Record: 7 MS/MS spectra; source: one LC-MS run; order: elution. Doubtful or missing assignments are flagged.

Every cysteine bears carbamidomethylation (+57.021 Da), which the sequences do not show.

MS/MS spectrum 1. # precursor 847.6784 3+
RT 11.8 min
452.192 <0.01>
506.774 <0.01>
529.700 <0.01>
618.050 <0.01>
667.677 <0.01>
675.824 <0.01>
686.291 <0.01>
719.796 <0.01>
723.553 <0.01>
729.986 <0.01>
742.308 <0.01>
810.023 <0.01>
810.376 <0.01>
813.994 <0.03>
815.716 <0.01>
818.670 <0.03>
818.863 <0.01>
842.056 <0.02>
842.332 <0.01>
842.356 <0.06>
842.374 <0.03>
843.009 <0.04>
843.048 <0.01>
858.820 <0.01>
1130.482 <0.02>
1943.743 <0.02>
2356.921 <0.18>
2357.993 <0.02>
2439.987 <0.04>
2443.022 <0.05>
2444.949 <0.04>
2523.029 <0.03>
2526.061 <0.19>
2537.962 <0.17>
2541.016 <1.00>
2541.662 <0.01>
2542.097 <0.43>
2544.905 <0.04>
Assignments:
1943.743 y(18)
2356.921 y(23)
818.670 y(24) 3+
2541.016 p
Top candidate: SPPASSAASADQHSQSGSSS[+79.9663]DNTER [15%]; alternatively SPPASSAASADQHSQSGSS[+79.9663]SDNTER [10%]; alternatively SPPASSAASADQHSQSGS[+79.9663]SSDNTER [10%]; alternatively SPPASSAASADQHSQS[+79.9663]GSSSDNTER [5%]
The doubt is over which residue is modified.

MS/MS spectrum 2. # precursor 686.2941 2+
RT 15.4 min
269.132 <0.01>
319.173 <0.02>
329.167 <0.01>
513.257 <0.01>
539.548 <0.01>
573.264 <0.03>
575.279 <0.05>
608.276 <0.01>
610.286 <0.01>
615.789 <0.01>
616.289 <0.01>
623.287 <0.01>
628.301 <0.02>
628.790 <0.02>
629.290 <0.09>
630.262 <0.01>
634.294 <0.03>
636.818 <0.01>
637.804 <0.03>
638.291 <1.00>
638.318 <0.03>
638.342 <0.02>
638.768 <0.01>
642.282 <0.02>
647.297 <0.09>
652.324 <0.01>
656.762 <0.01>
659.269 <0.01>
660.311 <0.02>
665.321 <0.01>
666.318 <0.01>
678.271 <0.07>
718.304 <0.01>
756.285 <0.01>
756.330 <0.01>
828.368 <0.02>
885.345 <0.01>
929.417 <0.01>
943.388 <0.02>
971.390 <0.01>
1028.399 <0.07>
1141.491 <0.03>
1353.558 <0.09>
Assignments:
575.279 y(5)
756.285 y(6)
971.390 y(8)
1028.399 y(9)
1141.491 y(10)
616.289 b(6)
Top candidate: TELGSQT[+79.9663]PESSR [90%]
Modified residues: phosphorylation on T7 | Theoretical neutral mass: 1370.5715 Da

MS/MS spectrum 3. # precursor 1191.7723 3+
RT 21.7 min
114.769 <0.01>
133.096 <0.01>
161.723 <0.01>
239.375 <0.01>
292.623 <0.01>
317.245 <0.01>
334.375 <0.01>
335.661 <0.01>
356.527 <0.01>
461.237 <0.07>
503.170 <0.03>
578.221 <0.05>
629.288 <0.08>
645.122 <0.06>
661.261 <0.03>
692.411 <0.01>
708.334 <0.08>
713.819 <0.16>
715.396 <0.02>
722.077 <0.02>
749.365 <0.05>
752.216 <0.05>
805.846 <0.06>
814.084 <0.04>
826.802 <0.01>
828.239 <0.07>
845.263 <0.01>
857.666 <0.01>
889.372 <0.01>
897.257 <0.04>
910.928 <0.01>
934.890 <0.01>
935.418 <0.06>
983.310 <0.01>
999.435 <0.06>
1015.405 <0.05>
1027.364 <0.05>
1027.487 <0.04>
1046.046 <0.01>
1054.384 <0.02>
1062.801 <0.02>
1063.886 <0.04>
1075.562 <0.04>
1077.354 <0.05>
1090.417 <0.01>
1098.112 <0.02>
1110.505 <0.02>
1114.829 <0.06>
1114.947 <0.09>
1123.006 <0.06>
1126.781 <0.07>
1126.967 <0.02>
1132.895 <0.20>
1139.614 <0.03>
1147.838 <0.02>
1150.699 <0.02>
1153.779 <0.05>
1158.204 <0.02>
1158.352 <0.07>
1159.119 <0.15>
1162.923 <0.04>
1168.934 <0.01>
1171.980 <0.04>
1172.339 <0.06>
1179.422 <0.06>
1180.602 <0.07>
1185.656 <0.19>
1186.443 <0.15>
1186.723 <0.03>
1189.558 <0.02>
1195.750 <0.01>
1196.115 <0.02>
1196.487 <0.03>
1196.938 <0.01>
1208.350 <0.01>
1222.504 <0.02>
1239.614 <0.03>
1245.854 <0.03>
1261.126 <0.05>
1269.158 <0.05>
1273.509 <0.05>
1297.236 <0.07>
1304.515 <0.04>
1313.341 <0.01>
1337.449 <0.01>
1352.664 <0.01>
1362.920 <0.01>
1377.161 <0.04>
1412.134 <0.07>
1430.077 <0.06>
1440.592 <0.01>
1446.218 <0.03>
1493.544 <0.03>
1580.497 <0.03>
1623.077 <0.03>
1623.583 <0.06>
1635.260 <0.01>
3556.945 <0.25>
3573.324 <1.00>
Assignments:
461.237 y(4)
503.170 b(6)
828.239 b(9)
897.257 b(10)-H2O
1015.405 b(12)-H3PO4
1159.119 p-H3PO4 3+
Top candidate: EGGGDSS[+79.9663]ASSPTEEEQEQGEIGACSDEGT[+79.9663]AQEGK [15%]; alternatively EGGGDSS[+79.9663]ASSPTEEEQEQGEIGACS[+79.9663]DEGTAQEGK [15%]; alternatively EGGGDSS[+79.9663]ASS[+79.9663]PTEEEQEQGEIGACSDEGTAQEGK [10%]
The doubt is over which residue is modified.

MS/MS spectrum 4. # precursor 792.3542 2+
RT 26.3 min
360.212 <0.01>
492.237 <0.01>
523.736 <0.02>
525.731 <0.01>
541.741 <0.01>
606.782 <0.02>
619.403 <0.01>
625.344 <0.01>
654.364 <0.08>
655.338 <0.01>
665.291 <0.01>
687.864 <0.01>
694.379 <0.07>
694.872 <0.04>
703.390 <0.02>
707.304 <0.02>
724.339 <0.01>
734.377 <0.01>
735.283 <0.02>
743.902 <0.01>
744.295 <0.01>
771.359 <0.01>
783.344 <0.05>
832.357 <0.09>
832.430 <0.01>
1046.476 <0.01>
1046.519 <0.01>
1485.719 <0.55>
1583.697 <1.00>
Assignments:
654.364 y(5)
1046.476 y(8)
523.736 y(8) 2+
707.304 y(11) 2+
832.357 b(8)-H3PO4
783.344 p-H2O 2+
1583.697 p
Top candidate: GLSLS[+79.9663]PQS[+79.9663]PPERR [45%]; alternatively GLS[+79.9663]LSPQS[+79.9663]PPERR [45%]
The doubt is over which residue is modified.

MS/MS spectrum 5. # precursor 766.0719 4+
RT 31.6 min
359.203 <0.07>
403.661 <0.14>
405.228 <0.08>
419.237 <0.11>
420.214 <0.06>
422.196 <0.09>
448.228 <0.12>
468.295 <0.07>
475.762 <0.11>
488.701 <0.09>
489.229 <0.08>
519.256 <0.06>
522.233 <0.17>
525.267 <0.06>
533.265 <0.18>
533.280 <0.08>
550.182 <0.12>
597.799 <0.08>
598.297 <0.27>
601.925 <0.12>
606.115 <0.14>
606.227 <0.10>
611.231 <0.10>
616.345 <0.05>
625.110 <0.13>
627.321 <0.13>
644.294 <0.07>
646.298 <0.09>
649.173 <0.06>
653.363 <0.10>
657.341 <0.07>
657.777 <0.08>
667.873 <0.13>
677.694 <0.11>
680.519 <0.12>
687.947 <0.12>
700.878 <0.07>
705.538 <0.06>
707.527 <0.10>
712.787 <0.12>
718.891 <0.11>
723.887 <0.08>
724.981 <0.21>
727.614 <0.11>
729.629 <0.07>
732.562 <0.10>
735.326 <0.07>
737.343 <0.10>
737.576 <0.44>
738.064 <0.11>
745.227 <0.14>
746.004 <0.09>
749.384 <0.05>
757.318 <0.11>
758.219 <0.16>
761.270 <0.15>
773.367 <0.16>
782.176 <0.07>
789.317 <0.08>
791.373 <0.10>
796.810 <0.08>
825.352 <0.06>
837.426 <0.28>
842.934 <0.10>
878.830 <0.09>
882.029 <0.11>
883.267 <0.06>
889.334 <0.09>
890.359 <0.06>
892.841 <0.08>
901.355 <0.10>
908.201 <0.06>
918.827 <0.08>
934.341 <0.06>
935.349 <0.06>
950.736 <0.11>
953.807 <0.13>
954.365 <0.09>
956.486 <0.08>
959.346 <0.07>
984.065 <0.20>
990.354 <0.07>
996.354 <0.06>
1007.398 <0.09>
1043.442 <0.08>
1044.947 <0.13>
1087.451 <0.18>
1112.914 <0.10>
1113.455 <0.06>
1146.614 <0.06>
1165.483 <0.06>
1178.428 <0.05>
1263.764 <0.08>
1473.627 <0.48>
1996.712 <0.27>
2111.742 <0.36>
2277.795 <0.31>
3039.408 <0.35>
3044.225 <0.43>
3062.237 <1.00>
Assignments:
522.233 y(4)
889.334 y(7)
488.701 y(8) 2+
796.810 y(13) 2+
934.341 y(15) 2+
1996.712 y(16)
2111.742 y(17)
1112.914 y(18) 2+
837.426 b(7)
475.762 b(8) 2+
533.265 b(9) 2+
597.799 b(10) 2+
735.326 b(12) 2+
1043.442 b(17) 2+
724.981 b(18) 3+
791.373 y(7)-H3PO4
959.346 y(8)-NH3
990.354 y(16)-NH3 2+
1007.398 y(17)-H3PO4 2+
646.298 b(11)-H2O 2+
448.228 int(PNHV)
Top candidate: IPNHVFEIDEDCEKDEDSSS[+79.9663]LCSQK [45%]; alternatively IPNHVFEIDEDCEKDEDSS[+79.9663]SLCSQK [40%]
The doubt is over which residue is modified.

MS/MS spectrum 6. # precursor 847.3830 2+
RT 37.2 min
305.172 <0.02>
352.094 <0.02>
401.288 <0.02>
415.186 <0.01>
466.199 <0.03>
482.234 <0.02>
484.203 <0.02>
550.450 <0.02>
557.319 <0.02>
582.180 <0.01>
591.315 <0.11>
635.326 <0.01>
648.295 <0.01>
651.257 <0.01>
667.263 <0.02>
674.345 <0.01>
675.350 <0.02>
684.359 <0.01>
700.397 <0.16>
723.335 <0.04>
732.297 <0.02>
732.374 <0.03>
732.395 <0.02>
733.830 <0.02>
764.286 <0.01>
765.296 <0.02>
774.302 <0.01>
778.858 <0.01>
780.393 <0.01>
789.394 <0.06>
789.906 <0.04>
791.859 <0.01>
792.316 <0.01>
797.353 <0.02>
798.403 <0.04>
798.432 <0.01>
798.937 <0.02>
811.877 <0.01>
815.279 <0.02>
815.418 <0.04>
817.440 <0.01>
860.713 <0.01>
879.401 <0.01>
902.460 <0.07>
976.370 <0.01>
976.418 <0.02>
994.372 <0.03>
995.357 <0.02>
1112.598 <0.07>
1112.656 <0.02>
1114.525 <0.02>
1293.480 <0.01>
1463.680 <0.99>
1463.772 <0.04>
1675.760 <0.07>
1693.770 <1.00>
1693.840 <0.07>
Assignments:
401.288 y(3)
700.397 y(6)
815.418 y(7)
902.460 y(8)
1112.598 y(10)
1463.680 y(13)
415.186 b(4)
582.180 b(5)
792.316 b(7)
994.372 b(9)
1293.480 b(12)
591.315 y(11)-H3PO4 2+
723.335 y(13)-H2O 2+
484.203 b(5)-H3PO4
774.302 b(7)-H2O
976.370 b(9)-H2O
798.403 p-H3PO4 2+
1693.770 p
Top candidate: TEPSS[+79.9663]PLSDPSDIIR [98%]
Modified residues: phosphorylation on S5 | Theoretical neutral mass: 1692.7608 Da

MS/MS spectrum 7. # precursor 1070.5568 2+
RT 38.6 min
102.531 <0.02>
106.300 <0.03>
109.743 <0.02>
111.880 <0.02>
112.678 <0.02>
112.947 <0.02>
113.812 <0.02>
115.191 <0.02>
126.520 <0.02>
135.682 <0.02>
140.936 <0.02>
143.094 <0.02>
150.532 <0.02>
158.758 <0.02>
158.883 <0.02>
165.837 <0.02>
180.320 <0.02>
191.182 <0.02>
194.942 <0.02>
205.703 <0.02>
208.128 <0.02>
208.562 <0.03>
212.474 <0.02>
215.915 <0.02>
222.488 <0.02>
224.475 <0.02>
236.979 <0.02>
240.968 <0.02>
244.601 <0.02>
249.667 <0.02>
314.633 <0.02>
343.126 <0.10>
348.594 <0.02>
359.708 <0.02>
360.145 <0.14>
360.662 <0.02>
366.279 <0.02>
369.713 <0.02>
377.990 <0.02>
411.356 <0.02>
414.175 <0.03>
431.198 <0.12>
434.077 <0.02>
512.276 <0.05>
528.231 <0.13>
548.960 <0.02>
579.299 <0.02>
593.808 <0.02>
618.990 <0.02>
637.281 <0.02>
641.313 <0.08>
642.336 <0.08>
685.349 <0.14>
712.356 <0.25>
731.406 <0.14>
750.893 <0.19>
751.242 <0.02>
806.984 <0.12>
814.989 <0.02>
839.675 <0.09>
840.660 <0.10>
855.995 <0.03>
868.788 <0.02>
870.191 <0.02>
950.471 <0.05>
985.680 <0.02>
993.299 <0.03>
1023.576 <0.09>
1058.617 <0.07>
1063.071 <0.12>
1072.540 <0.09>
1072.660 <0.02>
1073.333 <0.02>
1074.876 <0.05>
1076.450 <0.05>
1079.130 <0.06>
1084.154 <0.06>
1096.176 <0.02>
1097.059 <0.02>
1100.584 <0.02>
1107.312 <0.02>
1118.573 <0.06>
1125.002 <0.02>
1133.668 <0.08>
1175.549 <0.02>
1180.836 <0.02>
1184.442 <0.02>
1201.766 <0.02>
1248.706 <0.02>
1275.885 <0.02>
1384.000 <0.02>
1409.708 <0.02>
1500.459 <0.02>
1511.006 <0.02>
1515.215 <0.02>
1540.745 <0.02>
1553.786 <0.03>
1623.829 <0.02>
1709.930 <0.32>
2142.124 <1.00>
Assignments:
1709.930 y(16)
360.145 b(3)
528.231 b(5)
641.313 b(6)
712.356 b(7)
Top candidate: [+42.0106]-SETAPLAPTIPAPAEKT[+79.9663]PVK [85%]
Modified residues: acetylation on the N-terminus and phosphorylation on T17 | Theoretical neutral mass: 2139.0865 Da

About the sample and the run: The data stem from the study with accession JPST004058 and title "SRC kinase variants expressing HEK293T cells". The sample was sourced from Homo sapiens. Conditions of this sample: strain: HEK293T; material: cell lysate; extract: TiO2 phosphopeptide enrichment; genotype: GFP only (control). The protease used was trypsin.